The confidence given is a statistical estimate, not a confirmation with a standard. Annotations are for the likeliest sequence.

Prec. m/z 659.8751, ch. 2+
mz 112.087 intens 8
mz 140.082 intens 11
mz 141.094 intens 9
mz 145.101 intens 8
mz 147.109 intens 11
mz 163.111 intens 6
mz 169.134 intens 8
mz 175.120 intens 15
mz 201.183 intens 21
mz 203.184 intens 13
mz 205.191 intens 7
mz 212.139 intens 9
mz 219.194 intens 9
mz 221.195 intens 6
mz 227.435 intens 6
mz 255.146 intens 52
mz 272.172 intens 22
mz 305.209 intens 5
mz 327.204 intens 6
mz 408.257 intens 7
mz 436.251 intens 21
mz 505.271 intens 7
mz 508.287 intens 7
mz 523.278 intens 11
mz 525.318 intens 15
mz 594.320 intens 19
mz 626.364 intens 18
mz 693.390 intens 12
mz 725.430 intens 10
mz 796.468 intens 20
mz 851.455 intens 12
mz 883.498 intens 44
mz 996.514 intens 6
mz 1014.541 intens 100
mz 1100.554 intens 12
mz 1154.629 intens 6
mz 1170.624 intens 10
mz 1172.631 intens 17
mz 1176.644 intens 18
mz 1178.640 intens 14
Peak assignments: 175.120 -> y1, 272.172 -> y2, 525.318 -> y5, 626.364 -> y6, 725.430 -> y7, 796.468 -> y8, 883.498 -> y9, 436.251 -> b1, 523.278 -> b2, 594.320 -> b3, 693.390 -> b4, 851.455 -> b6, 255.146 -> y2-NH3, 508.287 -> y5-NH3, 505.271 -> b2-H2O, 408.257 -> a1, 112.087 -> immonium R-NH3
Leading candidate: [iTRAQ8plex]-MSAVTGPVPR
Match confidence: 99%
PTMs: an iTRAQ 8-plex tag on the N-terminus; Calculated mass: 1317.7382 Da; Explained intensity: 48%; Neutral mass: 1317.736 Da; Stretches of unproven order: P7-V8

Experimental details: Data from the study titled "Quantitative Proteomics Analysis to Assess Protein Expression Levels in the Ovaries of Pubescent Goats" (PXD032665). Taxon: Capra hircus. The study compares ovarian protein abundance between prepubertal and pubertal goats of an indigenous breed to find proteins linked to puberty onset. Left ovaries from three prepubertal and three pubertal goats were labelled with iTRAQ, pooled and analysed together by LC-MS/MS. Recorded for this sample: strain: Anhui white goat; material: ovary; itraq mix: prepubertal and pubertal ovaries. Protease for the digest: trypsin. Which instrument? Q Exactive HF.